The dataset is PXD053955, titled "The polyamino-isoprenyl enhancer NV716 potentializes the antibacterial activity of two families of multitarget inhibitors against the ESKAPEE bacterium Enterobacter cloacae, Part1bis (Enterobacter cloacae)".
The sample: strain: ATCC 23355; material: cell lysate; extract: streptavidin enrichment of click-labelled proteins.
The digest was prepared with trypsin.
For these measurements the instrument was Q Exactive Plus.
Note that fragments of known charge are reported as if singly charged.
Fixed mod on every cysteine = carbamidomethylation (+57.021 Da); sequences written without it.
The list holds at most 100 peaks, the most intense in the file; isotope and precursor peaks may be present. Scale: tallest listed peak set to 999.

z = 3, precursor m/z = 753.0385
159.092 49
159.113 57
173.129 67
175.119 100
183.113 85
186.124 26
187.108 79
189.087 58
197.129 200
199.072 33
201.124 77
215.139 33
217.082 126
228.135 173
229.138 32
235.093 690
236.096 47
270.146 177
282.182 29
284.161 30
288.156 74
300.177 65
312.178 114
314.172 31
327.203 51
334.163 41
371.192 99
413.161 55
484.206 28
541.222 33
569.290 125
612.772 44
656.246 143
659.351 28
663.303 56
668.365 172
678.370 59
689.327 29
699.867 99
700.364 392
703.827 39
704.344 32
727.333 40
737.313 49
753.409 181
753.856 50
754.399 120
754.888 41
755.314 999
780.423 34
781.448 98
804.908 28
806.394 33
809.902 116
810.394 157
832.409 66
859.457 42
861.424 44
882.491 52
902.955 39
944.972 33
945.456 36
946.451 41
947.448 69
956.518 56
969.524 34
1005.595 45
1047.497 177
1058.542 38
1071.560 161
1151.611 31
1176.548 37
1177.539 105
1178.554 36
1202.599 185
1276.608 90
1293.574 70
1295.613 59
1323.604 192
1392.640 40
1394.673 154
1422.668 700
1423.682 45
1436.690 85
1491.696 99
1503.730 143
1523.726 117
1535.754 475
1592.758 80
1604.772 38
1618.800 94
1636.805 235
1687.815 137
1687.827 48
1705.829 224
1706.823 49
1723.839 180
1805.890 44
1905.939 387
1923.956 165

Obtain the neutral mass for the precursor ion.
2256.094 Da, i.e. (m/z − 1.00728) × 3.

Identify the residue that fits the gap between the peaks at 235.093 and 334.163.
It works out to 99.070, which fits valine (V) (residue mass 99.068).

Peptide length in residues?
21 residues in total.

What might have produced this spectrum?
* SGMHQDVPKEDVVITSVTVSE 99%

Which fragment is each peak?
[(159.113, "internal SV-CO"), (173.129, "internal VT-CO"), (183.113, "internal VT-H2O"), (187.108, "internal SV"), (189.087, "internal TS"), (197.129, "internal VP"), (201.124, "internal VT"), (215.139, "internal IT"), (217.082, "y2-H2O"), (235.093, "y2"), (236.096, "y2 isotope"), (270.146, "internal TSV-H2O"), (288.156, "internal TSV"), (314.172, "internal DVV"), (334.163, "y3"), (413.161, "b4"), (541.222, "b5"), (612.772, "b11^2"), (656.246, "b6"), (668.365, "internal PKEDVV"), (704.344, "y7-H2O"), (737.313, "b7-H2O"), (755.314, "b7"), (809.902, "b15-H2O^2"), (810.394, "b15-NH3^2"), (902.955, "b17-H2O^2"), (1295.613, "a12"), (1323.604, "b12"), (1394.673, "a13"), (1422.668, "b13"), (1423.682, "b13 isotope"), (1535.754, "b14"), (1618.800, "b15-H2O"), (1636.805, "b15"), (1705.829, "b16-H2O"), (1706.823, "b16-H2O isotope"), (1723.839, "b16"), (1805.890, "b17-NH3"), (1905.939, "b18-H2O"), (1923.956, "b18")]

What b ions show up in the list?
b4, b5, b6, b7, b11, b12, b13, b14, b15, b16 and b18.

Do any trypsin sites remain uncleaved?
1, after K9.